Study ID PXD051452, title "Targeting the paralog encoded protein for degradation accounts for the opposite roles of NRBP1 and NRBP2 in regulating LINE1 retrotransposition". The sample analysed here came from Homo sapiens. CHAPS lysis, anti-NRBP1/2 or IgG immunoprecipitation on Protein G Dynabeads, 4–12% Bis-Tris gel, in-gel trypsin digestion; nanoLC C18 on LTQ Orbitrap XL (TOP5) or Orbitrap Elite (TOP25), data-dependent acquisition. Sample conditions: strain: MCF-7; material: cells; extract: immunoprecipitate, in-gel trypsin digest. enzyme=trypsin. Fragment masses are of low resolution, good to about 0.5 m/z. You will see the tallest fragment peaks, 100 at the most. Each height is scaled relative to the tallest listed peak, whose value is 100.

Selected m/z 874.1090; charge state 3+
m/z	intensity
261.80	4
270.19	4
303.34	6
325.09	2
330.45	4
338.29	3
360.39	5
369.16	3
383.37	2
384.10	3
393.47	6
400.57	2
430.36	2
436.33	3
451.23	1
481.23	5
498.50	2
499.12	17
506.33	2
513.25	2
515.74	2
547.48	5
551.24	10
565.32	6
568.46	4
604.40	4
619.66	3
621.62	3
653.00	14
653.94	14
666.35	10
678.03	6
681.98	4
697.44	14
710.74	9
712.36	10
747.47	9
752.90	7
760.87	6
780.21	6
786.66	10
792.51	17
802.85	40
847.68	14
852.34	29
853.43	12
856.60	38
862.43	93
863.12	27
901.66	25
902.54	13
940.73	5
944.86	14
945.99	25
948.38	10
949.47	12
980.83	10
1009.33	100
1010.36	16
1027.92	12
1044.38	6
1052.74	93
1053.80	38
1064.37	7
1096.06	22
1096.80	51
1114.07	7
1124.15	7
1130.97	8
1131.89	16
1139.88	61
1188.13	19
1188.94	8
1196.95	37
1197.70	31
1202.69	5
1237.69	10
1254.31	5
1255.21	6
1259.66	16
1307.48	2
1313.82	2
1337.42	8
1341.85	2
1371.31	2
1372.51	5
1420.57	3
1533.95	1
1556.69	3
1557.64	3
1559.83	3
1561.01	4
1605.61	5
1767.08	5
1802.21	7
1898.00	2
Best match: LDNSSSGASVVAIDNKIEQAM(+15.99)DLVK (99%)
Mods: oxidation on M21 | Elemental formula: C109H186N30O42S | Precursor mass error: -0.4 ppm | Backbone bonds with an ion: 17 of 24 | Observed mass: 2619.305 Da
Marked peaks:
m/z 430.36: b4
m/z 499.12: b5-H2O
m/z 568.46: y15+++
m/z 653.00: y11++
m/z 710.74: y12++
m/z 780.21: b16++
m/z 802.85: y14++
m/z 852.34: y15++
m/z 901.66: y16++
m/z 944.86: y17++
m/z 949.47: y8
m/z 980.83: y18++
m/z 1009.33: y19++
m/z 1052.74: y20++
m/z 1096.06: y21++
m/z 1131.89: b22++
m/z 1139.88: y22++
m/z 1196.95: y23++
m/z 1237.69: b24++
m/z 1254.31: y24++